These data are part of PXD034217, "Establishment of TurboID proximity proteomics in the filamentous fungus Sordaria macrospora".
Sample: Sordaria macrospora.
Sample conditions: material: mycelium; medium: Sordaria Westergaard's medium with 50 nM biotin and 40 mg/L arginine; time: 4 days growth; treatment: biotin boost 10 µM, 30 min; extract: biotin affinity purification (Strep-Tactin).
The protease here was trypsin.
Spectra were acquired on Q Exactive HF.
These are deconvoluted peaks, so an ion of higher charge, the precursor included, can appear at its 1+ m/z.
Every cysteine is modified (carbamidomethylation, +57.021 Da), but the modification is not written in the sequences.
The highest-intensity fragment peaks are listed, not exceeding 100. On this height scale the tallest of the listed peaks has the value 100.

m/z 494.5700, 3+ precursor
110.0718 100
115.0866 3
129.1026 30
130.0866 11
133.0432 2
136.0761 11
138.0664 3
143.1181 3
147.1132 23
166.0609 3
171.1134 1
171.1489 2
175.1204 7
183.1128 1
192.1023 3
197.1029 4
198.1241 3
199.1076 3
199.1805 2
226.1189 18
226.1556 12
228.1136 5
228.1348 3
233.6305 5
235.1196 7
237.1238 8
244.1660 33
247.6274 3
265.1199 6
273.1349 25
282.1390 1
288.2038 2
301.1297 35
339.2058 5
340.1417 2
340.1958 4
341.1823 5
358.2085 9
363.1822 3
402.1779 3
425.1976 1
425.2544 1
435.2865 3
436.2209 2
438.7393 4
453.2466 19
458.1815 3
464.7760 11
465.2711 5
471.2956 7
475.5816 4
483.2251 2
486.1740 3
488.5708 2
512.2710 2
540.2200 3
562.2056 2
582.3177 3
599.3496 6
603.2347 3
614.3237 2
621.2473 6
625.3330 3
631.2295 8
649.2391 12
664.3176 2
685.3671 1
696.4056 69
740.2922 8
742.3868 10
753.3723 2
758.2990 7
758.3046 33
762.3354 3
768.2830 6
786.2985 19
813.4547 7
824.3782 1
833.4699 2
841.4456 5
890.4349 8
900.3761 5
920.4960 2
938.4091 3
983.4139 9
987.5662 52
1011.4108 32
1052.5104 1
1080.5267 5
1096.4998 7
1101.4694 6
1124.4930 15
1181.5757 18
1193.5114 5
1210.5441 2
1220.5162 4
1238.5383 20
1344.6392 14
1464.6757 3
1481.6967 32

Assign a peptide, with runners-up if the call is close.
HYTCSHPQINPK
Reliability: 99%

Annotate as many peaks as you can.
147.1132 is y1; 244.1660 is y2; 358.2085 is y3; 471.2956 is y4; 599.3496 is y5; 696.4056 is y6; 833.4699 is y7; 920.4960 is y8; 1080.5267 is y9; 1181.5757 is y10; 1344.6392 is y11; 301.1297 is b2; 402.1779 is b3; 562.2056 is b4; 649.2391 is b5; 786.2985 is b6; 1011.4108 is b8; 1124.4930 is b9; 1238.5383 is b10; 129.1026 is y1-H2O; 130.0866 is y1-NH3; 226.1556 is y2-H2O; 341.1823 is y3-NH3; 340.1958 is y6-NH3²⁺; 631.2295 is b5-H2O; 768.2830 is b6-H2O; 273.1349 is a2; 621.2473 is a5; 758.3046 is a6; 983.4139 is a8; 1096.4998 is a9; 1210.5441 is a10; 488.5708 is parent-H2O³⁺; 1481.6967 is parent; 198.1241 is int PQ-CO; 226.1189 is int PQ; 228.1348 is int IN; 235.1196 is int HP; 237.1238 is int YT-CO; 265.1199 is int YT; 339.2058 is int PQI; 453.2466 is int PQIN; 486.1740 is int TCSH; 110.0718 is immonium H; 133.0432 is immonium C(cam); 136.0761 is immonium Y

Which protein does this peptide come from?
Glutathione S-transferase omega-like 2 (SMACR_01776, A0A8S9A670), residues 386 to 397.